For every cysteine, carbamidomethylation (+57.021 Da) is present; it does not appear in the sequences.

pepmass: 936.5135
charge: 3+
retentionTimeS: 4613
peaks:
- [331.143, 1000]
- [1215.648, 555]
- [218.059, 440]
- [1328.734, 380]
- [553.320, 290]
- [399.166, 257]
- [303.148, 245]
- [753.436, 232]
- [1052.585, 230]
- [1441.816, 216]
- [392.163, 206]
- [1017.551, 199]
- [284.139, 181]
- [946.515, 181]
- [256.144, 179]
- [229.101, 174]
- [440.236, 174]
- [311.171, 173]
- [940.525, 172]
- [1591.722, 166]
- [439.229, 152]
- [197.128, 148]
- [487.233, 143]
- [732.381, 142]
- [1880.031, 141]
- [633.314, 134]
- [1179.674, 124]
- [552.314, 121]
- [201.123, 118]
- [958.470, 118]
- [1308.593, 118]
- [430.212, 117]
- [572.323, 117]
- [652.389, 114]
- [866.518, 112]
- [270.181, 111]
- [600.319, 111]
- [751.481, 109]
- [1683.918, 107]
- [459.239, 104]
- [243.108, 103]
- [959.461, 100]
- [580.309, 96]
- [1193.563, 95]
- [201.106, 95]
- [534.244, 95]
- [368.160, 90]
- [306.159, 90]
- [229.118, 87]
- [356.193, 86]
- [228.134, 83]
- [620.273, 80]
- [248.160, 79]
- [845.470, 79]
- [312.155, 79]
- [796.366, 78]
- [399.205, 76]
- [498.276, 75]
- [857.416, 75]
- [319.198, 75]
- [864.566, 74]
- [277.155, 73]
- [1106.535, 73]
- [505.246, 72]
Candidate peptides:
  CGIVGIVGATPVNQLIYDALTVLQHR, probability 99%
Molecular formula: C125H207N35O36S
Calculated mass: 2806.5164 Da
Bonds covered: 16 of 25
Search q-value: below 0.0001
From protein: Amidophosphoribosyltransferase (purF, B6EIX1)
Organism: Aliivibrio salmonicida
Measured neutral mass: 2806.519 Da
Peak assignments: 197.128 [PV internal], 201.123 [TV internal], 218.059 [b2], 228.134 [VGA internal], 243.108 [NQ internal], 270.181 [GIV internal], 277.155 [IY internal], 303.148 [a3], 311.171 [PVN internal], 331.143 [b3], 356.193 [NQL internal], 430.212 [b4], 439.229 [PVNQ internal], 440.236 [y3], 459.239 [a5], 487.233 [b5], 552.314 [PVNQL internal], 553.320 [y4], 572.323 [a6], 600.319 [b6], 652.389 [y5], 753.436 [y6], 866.518 [y7], 940.525 [y16^2], 1017.551 [y18-18^2], 1052.585 [y9], 1215.648 [y10], 1328.734 [y11], 1441.816 [y12], 1683.918 [y14], 1880.031 [y16]

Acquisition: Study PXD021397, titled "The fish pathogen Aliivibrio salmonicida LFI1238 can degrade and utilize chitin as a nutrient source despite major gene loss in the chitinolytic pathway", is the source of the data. Origin (species): Aliivibrio salmonicida LFI1238. Proteolytic enzyme: trypsin. Spectra were acquired by HCD fragmentation; the instrument was Q Exactive.